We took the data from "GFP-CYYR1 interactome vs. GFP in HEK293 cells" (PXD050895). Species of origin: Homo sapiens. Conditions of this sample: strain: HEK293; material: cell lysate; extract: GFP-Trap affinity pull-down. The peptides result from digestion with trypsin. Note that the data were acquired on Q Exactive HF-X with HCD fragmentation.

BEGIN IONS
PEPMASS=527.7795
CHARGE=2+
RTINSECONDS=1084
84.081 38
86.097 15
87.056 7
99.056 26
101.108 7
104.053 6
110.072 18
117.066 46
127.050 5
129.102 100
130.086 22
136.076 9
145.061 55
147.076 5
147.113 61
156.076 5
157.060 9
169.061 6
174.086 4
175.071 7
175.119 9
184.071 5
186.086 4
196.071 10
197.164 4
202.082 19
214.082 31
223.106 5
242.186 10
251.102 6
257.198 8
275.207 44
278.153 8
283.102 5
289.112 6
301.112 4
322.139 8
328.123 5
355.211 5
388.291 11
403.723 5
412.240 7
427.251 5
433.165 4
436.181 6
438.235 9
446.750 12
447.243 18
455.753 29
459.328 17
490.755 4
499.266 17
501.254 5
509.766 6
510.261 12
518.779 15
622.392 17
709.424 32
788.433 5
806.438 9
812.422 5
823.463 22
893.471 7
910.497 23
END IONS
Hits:
* GSSNSYAIKK 99%
PTMs: none; Precursor error: -1.0 ppm; Cleavages seen: 9 of 9; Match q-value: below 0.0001; From protein: Small ribosomal subunit protein uS7 (RPS5, P46782); Taxon: Homo sapiens; Observed mass: 1053.544 Da; Order taken from the database: none
Peaks accounted for:
147.113	y1
275.207	y2
388.291	y3
459.328	y4
622.392	y5
709.424	y6
823.463	y7
412.240	y7++
910.497	y8
455.753	y8++
499.266	y9++
145.061	b2
433.165	b5
129.102	y1-H2O
130.086	y1-NH3
257.198	y2-H2O
806.438	y7-NH3
403.723	y7-NH3++
893.471	y8-NH3
446.750	y8-H2O++
447.243	y8-NH3++
490.755	y9-NH3++
127.050	b2-H2O
214.082	b3-H2O
328.123	b4-H2O
117.066	a2
518.779	prec-H2O++
147.076	int SS-CO
157.060	int SS-H2O
174.086	int SN-CO
175.071	int SS
184.071	int SN-H2O
202.082	int SN
223.106	int SY-CO
242.186	int IK
251.102	int SY
289.112	int SSN
322.139	int SYA
436.181	int NSYA
84.081	K-NH3 immonium
86.097	L/I immonium
87.056	N immonium
101.108	K immonium
136.076	Y immonium